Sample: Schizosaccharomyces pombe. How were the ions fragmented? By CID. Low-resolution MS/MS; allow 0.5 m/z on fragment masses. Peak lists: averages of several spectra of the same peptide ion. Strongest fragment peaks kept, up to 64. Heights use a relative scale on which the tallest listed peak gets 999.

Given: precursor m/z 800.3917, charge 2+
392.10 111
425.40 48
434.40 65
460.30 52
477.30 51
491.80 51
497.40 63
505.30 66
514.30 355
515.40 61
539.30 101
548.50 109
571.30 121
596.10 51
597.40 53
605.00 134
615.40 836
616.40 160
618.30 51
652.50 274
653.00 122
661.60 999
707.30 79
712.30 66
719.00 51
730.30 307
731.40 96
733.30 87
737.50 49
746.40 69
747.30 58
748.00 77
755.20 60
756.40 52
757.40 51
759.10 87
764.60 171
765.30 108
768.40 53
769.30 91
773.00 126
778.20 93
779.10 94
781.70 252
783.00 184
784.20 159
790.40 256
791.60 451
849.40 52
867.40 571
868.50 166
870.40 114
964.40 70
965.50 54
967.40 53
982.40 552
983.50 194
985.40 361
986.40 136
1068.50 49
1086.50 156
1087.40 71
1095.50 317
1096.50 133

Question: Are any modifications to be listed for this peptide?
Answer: No, none to report.

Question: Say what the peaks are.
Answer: 392.10 -> b3, 477.30 -> a4, 491.80 -> y9(2+), 505.30 -> b4, 514.30 -> y5, 515.40 -> y5 13C, 548.50 -> y10(2+), 605.00 -> y11(2+), 615.40 -> y6, 616.40 -> y6 13C, 618.30 -> b5, 652.50 -> y12-H2O(2+), 661.60 -> y12(2+), 712.30 -> y7-H2O, 719.00 -> y13(2+), 730.30 -> y7, 731.40 -> y7 13C, 733.30 -> b6, 791.60 -> precursor-H2O(2+), 849.40 -> y8-H2O, 867.40 -> y8, 868.50 -> y8 13C, 870.40 -> b7, 964.40 -> y9-H2O, 965.50 -> y9-H2O 13C, 967.40 -> b8-H2O, 982.40 -> y9, 983.50 -> y9 13C, 985.40 -> b8, 986.40 -> b8 13C, 1068.50 -> b9-H2O, 1086.50 -> b9, 1087.40 -> b9 13C, 1095.50 -> y10, 1096.50 -> y10 13C

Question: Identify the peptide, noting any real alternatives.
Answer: YDLLLDHDTPNAGR (0.99)